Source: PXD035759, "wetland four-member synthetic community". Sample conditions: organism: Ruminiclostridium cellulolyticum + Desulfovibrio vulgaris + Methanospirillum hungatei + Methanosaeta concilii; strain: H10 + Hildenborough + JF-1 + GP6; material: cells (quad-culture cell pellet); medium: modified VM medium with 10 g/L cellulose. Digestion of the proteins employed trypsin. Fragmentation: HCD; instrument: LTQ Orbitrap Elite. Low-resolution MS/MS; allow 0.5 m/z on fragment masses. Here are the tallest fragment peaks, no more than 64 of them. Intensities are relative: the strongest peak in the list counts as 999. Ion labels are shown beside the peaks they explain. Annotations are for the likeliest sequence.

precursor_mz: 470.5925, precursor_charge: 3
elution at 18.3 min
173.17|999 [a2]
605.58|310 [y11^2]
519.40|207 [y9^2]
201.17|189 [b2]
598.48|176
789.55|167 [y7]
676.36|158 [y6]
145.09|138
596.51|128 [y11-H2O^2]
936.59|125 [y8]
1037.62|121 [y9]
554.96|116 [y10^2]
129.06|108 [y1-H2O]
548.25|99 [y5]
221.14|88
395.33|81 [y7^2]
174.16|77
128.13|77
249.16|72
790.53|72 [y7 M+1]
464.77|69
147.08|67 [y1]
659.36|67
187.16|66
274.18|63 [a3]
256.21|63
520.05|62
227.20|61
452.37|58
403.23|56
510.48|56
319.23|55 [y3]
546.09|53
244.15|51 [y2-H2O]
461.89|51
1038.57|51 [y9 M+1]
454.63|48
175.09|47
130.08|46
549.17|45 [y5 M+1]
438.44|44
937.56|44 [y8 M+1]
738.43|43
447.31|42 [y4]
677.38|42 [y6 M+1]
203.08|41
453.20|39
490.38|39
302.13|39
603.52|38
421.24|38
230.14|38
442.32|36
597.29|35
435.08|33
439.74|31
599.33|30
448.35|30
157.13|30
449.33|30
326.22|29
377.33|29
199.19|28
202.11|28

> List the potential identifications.
TVTATFIQTKGDK
Reliability: confident

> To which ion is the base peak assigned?
The peak at m/z 173.17 belongs to a2, i.e. the first 2 residues (TV), charge 1+, minus CO.